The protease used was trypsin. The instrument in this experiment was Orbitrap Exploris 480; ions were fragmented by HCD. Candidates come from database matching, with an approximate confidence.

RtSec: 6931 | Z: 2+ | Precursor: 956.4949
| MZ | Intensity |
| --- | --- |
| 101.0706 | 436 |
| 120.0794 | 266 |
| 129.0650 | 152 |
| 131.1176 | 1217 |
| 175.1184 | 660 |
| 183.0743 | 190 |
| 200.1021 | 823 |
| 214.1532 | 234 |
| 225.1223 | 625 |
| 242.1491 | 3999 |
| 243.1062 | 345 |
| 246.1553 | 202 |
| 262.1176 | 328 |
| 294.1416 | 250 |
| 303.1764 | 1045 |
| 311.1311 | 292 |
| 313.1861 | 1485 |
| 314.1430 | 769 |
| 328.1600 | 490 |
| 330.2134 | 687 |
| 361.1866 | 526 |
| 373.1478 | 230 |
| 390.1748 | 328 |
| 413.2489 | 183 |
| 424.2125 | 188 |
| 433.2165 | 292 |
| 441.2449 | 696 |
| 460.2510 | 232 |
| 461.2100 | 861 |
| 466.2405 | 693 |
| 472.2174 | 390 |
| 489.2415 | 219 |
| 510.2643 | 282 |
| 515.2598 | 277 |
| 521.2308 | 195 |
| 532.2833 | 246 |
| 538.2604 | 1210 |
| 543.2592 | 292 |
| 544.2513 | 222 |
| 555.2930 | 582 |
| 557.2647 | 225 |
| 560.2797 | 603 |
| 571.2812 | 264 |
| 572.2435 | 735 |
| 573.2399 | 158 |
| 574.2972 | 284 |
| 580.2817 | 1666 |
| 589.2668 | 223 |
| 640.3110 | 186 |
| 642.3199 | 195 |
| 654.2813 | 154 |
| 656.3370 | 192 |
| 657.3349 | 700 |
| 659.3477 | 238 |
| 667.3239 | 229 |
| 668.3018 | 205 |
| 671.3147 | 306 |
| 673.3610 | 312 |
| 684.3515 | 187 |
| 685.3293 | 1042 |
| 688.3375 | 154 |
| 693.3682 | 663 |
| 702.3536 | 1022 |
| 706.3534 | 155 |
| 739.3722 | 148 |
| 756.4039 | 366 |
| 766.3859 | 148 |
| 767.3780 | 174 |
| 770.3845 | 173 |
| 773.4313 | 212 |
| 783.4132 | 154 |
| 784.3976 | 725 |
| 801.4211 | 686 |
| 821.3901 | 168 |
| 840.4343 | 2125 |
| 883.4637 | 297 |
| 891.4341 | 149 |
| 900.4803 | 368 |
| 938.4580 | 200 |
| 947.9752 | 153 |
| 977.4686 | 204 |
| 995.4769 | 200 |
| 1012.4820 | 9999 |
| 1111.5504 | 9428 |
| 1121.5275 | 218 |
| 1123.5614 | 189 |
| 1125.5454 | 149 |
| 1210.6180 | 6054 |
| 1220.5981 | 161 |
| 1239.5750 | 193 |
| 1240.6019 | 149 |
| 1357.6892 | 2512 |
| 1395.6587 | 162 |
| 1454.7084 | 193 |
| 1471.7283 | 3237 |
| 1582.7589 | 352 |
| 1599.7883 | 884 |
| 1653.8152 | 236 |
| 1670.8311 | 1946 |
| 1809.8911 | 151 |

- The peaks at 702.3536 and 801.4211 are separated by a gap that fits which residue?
  The separation is 99.0675, consistent with valine (V) at residue mass 99.0684.

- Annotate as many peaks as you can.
  y(1) 175.12
y(2) 246.16
y(3) 303.18
y(4) 466.24
y(5) 580.28
y(6) 693.37
y(7) 840.43
y(9) 1012.48
y(10) 1111.55
y(11) 1210.62
y(12) 1357.69
y(13) 1471.73
y(14) 1599.79
y(15) 1670.83
b(2) 242.15
b(3) 313.19
b(4) 441.24
b(6) 702.35
b(7) 801.42
y(13)-NH3 1454.71
y(14)-NH3 1582.76
y(16)-NH3^2 891.43
b(2)-NH3 225.12
b(5)-NH3 538.26
b(6)-NH3 685.33
b(7)-H2O 783.41
b(7)-NH3 784.40
b(8)-NH3 883.46
a(2) 214.15
a(4) 413.25
a(7) 773.43
parent-NH3^2 947.98
int. GA 129.07
int. QA 200.10
int. QN 243.11
int. NF 262.12
int. AQN 314.14
int. QAQ 328.16
int. NFV 361.19
int. QNF 390.17
int. NFVV 460.25
int. AQNF 461.21
int. QNFV 489.24
immonium Q 101.07
immonium F 120.08

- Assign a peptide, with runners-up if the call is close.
  1) LQAQNFVVGDFINYGAR (high, 99%)